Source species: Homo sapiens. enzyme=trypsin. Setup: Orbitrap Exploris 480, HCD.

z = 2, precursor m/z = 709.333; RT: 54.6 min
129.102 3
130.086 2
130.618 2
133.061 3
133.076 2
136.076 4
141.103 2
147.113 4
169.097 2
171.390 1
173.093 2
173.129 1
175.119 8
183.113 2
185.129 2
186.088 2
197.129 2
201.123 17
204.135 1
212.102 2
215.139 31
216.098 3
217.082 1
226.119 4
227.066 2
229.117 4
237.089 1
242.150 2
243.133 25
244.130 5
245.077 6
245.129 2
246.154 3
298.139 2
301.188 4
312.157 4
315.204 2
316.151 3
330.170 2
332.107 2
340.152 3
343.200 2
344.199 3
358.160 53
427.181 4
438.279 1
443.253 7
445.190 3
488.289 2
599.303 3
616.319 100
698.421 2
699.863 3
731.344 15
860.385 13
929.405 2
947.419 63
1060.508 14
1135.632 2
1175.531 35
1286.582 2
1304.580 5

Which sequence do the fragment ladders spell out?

The neutral mass calculated from the precursor m/z 709.333 and charge 2+ is 1416.651 Da.

y series, C-terminal residue first, counted from water plus a proton (19.018):
y1 175.119: +156.101 = R
y2 246.154: +71.035 = A
y 616.319: +370.165 = unidentified residues
y 731.344: +115.025 = D
y 860.385: +129.041 = E
y 947.419: +87.034 = S
y 1060.508: +113.089 = L/I
y 1175.531: +115.023 = D
y 1304.580: +129.049 = E
From the last y ion to the intact peptide (MH+): 113.08 = L/I

Here is the b series, read from the N-terminus and starting from a proton (1.007):
b2 243.133: +242.126 = maybe E + L/I, or K + N; order not shown
b3 358.160: +115.027 = D

These steps get as far as LEDLSED[370.165 Da]AR, leaving the gaps open. I and L are not distinguished.

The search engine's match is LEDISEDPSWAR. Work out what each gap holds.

370.165: PSW, 370.164 by calculation
Whole peptide: calculated 1416.652 Da, measured 1416.651.

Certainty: 0.99
Fragment matches: 175.119: y1; 246.154: y2; 616.319: y5; 731.344: y6; 860.385: y7; 947.419: y8; 1060.508: y9; 1175.531: y10; 1304.580: y11; 243.133: b2; 358.160: b3; 929.405: y8-18; 340.152: b3-18; 215.139: a2; 173.129: IS-28 internal; 183.113: IS-18 internal; 201.123: IS internal; 217.082: SE internal; 227.066: ED-18 internal; 229.117: DI internal; 245.077: ED internal; 298.139: DIS-18 internal; 316.151: DIS internal; 332.107: SED internal; 445.190: EDIS internal